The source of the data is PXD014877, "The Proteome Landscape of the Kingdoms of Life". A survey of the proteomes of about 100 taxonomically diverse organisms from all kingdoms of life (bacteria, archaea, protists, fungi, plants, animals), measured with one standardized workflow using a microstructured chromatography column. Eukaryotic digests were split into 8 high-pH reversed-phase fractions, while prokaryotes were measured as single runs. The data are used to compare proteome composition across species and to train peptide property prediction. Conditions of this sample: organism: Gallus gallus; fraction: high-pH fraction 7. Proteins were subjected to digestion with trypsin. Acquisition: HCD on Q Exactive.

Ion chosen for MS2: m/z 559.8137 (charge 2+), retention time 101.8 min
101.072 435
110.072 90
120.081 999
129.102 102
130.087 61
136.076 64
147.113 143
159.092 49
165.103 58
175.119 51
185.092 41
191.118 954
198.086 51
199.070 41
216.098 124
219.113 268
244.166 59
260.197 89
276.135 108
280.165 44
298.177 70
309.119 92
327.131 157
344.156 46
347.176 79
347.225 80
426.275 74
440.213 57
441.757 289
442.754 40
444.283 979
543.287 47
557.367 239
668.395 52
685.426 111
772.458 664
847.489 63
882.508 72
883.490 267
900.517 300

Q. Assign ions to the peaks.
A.
101.07: imm. Q
120.08: imm. F
129.10: y1-18
130.09: y1-17
147.11: y1
185.09: int PS
191.12: a2
198.09: int QS-18
216.10: int QS
219.11: b2
260.20: y2
276.14: int FQ
280.17: int LPS-18
298.18: int LPS
344.16: int QSQ
347.18: b3
347.23: y3
426.28: y4-18
441.76: y8-18^2+
444.28: y4
557.37: y5
668.40: y6-17
685.43: y6
772.46: y7
882.51: y8-18
883.49: y8-17
900.52: y8

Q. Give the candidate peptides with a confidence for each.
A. AFQSQLPSLK - high